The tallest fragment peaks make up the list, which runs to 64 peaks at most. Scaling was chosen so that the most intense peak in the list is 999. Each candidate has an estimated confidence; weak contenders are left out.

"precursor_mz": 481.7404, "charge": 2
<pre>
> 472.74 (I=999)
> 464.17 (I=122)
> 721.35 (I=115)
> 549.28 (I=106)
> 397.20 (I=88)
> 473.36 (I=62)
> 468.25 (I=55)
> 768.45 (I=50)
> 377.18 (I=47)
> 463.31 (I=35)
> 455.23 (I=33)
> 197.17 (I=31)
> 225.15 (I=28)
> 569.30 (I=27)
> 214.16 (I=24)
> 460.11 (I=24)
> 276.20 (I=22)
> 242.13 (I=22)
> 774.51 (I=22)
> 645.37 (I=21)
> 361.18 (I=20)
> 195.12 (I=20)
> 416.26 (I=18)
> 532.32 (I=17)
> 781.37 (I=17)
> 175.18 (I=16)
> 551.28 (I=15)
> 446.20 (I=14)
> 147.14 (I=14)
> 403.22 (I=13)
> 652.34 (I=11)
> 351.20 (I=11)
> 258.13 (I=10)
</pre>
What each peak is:
147.14  y1
276.20  y2
377.18  y3
549.28  y5
721.35  y7
361.18  y7++
242.13  b2
225.15  b2-NH3
397.20  b4-NH3
468.25  b5-NH3
569.30  b6-NH3
214.16  a2
472.74  parent-H2O++
Suggested sequence: QIGDATTEK - very high
Modifications: none
Formula: C39H67N11O17
Monoisotopic mass: 961.4716 Da
Precursor error: -5.6 ppm
Bond coverage: 5 of 8
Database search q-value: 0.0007
Neutral mass: 961.466 Da
Order taken from the database: Q1-I2, G3-D4, A5-T6

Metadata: The sample derives from Prymnesium parvum. Sample details: strain: 12B1; material: lyophilized cell pellet; extract: tryptic peptides (urea/SDS lysate). Proteolysis was carried out with trypsin. How were the spectra acquired? On Orbitrap Fusion, using CID. The fragment scans are low resolution (about ±0.5 m/z).